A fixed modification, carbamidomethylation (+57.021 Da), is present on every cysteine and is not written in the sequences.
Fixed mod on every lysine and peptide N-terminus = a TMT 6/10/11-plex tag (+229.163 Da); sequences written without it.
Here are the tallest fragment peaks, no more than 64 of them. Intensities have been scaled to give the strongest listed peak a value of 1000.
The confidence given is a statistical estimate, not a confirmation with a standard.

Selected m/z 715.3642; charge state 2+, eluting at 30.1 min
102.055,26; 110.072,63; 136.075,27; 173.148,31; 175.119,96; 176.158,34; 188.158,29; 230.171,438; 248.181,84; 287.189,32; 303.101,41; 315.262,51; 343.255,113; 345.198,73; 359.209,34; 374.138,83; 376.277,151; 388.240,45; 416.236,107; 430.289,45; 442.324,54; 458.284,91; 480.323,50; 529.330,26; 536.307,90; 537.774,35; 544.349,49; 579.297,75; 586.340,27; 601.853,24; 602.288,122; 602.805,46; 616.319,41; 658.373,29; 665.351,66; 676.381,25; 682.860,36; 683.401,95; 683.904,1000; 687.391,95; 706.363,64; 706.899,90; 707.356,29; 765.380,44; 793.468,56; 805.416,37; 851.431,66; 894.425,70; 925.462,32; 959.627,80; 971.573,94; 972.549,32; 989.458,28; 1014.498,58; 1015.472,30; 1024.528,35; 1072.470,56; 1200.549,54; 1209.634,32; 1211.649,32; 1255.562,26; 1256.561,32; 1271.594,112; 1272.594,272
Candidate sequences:
#1 GEYWECK (confidence 0.99)
Theoretical neutral mass: 1428.7113 Da; Precursor error: +1.8 ppm; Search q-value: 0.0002; Taxon: Rattus norvegicus; Precursor neutral mass: 1428.714 Da
Fragment annotation:
m/z 376.277: y1
m/z 536.307: y2
m/z 665.351: y3
m/z 851.431: y4
m/z 1014.498: y5
m/z 287.189: b1
m/z 416.236: b2
m/z 579.297: b3
m/z 765.380: b4
m/z 894.425: b5
m/z 388.240: a2
m/z 706.363: precursor-H2O++
m/z 102.055: imm. E
m/z 136.075: imm. Y
m/z 230.171: tag ion

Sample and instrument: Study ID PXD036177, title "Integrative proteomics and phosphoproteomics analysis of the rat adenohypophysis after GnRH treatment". Taxon: Rattus norvegicus. The sample: material: adenohypophysis; multiplexed conditions: negative control and GnRH (gonadorelin) treated. Protease: trypsin. Instrument: Q Exactive HF, HCD.